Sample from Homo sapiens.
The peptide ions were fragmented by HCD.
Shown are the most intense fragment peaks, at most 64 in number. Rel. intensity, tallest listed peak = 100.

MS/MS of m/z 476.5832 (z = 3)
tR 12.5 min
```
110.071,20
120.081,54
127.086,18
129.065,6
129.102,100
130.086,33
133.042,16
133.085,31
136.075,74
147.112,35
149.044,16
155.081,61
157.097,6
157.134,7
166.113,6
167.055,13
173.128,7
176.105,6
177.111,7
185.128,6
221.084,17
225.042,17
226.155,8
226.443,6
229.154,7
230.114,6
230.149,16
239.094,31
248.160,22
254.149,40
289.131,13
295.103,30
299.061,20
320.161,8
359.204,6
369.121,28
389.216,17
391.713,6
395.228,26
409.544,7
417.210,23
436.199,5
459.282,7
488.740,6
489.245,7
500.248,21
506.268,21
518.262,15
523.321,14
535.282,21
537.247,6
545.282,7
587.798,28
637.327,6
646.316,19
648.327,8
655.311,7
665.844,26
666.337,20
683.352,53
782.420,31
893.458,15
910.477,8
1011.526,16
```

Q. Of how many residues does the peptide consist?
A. A total of 12 residues.

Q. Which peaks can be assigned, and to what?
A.
- 147.112: y1 +K
- 248.160: y2 +T
- 395.228: y3 +F
- 523.321: y4 +K
- 683.352: y5 +C(cam)
- 782.420: y6 +V
- 391.713: y6++
- 910.477: y7 +Q
- 1011.526: y8 +T
- 506.268: y8++
- 587.798: y9++ +Y
- 637.327: y10++ +V
- 665.844: y11++ +G
- 155.081: b2 +PG
- 254.149: b3 +V
- 417.210: b4 +Y
- 518.262: b5 +T
- 646.316: b6 +Q
- 129.102: y1-H2O
- 130.086: y1-NH3
- 230.149: y2-H2O
- 893.458: y7-NH3
- 500.248: b5-H2O
- 127.086: a2
- 226.155: a3
- 389.216: a4
- 157.097: GV internal
- 230.114: TQ internal
- 289.131: C(cam)K internal
- 320.161: GVY internal
- 436.199: C(cam)KF internal
- 537.247: C(cam)KFT internal
- 120.081: imm F
- 133.042: imm C(cam)
- 136.075: imm Y

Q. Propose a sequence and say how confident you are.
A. PGVYTQVC(cam)KFTK
Certainty: 0.99

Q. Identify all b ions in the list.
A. b2, b3, b4, b5 and b6.

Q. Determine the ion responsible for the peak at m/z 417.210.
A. The identity of the m/z 417.210 peak is b4: the first 4 residues (PGVY), charge 1+.

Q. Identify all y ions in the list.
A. y1, y2, y3, y4, y5, y6, y7, y8, y9, y10 and y11.

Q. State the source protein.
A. Kallikrein-7 (KLK7, P49862), residues 232 to 243.